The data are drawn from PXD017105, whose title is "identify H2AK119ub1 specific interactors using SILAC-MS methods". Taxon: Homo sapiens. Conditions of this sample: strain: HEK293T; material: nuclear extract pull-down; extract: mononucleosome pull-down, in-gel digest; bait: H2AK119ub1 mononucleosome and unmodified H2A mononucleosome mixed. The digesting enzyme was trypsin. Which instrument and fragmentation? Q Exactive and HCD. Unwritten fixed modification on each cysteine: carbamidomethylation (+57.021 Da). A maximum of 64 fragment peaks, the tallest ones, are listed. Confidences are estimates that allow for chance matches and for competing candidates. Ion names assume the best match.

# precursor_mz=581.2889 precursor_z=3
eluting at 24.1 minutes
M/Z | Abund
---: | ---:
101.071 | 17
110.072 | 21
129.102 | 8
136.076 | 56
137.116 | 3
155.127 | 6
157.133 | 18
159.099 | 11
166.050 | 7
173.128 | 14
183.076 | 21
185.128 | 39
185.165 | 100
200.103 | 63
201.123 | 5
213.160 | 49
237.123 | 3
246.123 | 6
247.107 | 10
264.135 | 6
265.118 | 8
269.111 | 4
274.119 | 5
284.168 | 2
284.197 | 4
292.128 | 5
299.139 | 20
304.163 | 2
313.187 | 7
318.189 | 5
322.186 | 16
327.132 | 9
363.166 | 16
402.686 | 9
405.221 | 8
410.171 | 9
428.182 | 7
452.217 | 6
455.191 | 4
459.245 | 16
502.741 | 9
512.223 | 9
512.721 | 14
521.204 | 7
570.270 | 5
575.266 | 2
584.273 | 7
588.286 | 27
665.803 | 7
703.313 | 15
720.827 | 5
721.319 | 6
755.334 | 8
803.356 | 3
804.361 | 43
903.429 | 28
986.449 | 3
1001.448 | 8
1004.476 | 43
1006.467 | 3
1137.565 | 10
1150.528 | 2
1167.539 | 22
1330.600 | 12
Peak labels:
ion	m/z
y1 +R(+10)	185.128
y2 +H	322.186
y3 +H	459.245
y4 +E	588.286
y5 +D	703.313
y6 +T	804.361
y6++	402.686
y7 +V	903.429
y7++	452.217
y8 +T	1004.476
y8++	502.741
y9 +Y	1167.539
y9++	584.273
y10 +Y	1330.600
y10++	665.803
b2 +VL	213.160
b3 +A	284.197
y4-H2O	570.270
y9-H2O++	575.266
y11-H2O++	720.827
y11-NH3++	721.319
a2	185.165
TV-CO internal	173.128
AQ internal	200.103
TV internal	201.123
YT-CO internal	237.123
YT-H2O internal	247.107
QY-CO internal	264.135
YT internal	265.118
QY internal	292.128
YY-CO internal	299.139
LAQ internal	313.187
YY internal	327.132
AQY internal	363.166
YYT-H2O internal	410.171
YYT internal	428.182
QYY internal	455.191
immonium Q	101.071
immonium H	110.072
immonium Y	136.076
Rank 1: VLAQYYTVTDEHHR(+10)
Est. probability: 0.99
Mods: a heavy SILAC label on R14 | Formula: C71[13C]6H114N18[15N]4O24 | Precursor error: -0.6 ppm | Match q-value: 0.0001 | Species: Homo sapiens | Neutral mass: 1740.845 Da